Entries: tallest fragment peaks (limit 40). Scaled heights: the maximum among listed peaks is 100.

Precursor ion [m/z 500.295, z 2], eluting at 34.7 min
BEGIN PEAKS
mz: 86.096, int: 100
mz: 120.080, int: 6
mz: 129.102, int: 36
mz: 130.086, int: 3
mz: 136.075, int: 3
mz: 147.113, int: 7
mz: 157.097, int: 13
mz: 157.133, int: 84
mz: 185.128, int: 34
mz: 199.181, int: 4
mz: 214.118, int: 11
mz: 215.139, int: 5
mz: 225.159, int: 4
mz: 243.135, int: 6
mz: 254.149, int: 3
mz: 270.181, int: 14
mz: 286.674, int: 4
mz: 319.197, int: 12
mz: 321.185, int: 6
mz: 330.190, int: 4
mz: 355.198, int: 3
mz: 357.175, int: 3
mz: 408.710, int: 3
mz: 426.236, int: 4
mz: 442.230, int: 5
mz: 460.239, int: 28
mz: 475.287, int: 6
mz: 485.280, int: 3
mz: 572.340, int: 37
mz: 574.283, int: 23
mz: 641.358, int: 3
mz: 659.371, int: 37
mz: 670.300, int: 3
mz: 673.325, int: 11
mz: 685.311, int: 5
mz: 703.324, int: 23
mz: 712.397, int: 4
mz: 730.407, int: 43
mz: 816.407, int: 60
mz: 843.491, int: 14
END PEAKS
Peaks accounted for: 147.113 [y1] | 319.197 [y3] | 475.287 [y5] | 572.340 [y6] | 286.674 [y6(2+)] | 659.371 [y7] | 330.190 [y7(2+)] | 730.407 [y8] | 843.491 [y9] | 157.097 [b2] | 270.181 [b3] | 130.086 [y1-NH3] | 641.358 [y7-H2O] | 321.185 [y7-H2O(2+)] | 712.397 [y8-H2O] | 129.102 [a2] | 157.133 [internal IA-CO] | 185.128 [internal IA] | 254.149 [internal PGV] | 355.198 [internal PGVT] | 426.236 [internal PGVTA] | 86.096 [imm L/I]
Proposed sequence: GVIASPGVTAK
Reliability: high, 99%
Mods: none; Elemental formula: C44H78N12O14; Residues whose order the peaks leave open: G1-V2, G7-V8, T9-A10

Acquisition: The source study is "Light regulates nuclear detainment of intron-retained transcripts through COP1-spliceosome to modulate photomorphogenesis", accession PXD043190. Source organism: Arabidopsis thaliana. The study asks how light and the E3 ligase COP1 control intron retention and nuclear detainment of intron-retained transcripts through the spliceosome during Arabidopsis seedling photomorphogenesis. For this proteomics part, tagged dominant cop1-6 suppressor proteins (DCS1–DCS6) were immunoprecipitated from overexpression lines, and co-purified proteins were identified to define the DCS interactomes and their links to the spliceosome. Sample conditions: genotype: DCS1 overexpression (YFP tag); treatment: immunoprecipitation bait DCS1 (YFP tag). The protein sample was treated with trypsin for digestion. The fragmentation method was HCD, and the measurements were made on Orbitrap Fusion.